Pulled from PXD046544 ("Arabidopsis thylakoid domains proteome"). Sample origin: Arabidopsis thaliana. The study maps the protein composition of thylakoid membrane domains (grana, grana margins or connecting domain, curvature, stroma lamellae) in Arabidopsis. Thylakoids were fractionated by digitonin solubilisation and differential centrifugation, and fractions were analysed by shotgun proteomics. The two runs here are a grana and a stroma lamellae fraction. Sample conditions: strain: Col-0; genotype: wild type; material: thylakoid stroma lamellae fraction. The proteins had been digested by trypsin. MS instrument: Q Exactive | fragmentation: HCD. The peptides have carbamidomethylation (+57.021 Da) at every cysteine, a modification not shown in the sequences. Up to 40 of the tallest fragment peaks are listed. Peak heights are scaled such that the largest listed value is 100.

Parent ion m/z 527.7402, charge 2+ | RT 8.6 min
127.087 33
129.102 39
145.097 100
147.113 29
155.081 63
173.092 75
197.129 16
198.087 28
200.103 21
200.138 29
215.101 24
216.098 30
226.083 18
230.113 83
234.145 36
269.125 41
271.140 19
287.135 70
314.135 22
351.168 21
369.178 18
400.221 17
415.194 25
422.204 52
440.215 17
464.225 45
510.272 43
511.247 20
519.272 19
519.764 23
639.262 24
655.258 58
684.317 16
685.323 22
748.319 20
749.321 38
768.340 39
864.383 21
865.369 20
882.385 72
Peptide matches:
  ATNLEM[+31.9898]ESK, probability 0.90
Mods: dioxidation on M6 | Precursor mass error: +1.0 ppm | Intensity explained: 54% | Backbone bonds with an ion: 5 of 8 | Precursor neutral mass: 1053.466 Da
Ion assignments:
127.087 33 ?
129.102 39 y1-18
145.097 100 a2
147.113 29 y1
155.081 63 b2-18
173.092 75 b2
197.129 16 ?
198.087 28 int TN-18
200.103 21 ?
200.138 29 ?
215.101 24 ?
216.098 30 int TN
226.083 18 ?
230.113 83 ?
234.145 36 y2
269.125 41 b3-18
271.140 19 ?
287.135 70 b3
314.135 22 ?
351.168 21 ?
369.178 18 ?
400.221 17 b4
415.194 25 ?
422.204 52 ?
440.215 17 ?
464.225 45 ?
510.272 43 ?
511.247 20 b5-18
519.272 19 ?
519.764 23 ?
639.262 24 ?
655.258 58 y5
684.317 16 ?
685.323 22 ?
748.319 20 ?
749.321 38 ?
768.340 39 y6
864.383 21 y7-18
865.369 20 y7-17
882.385 72 y7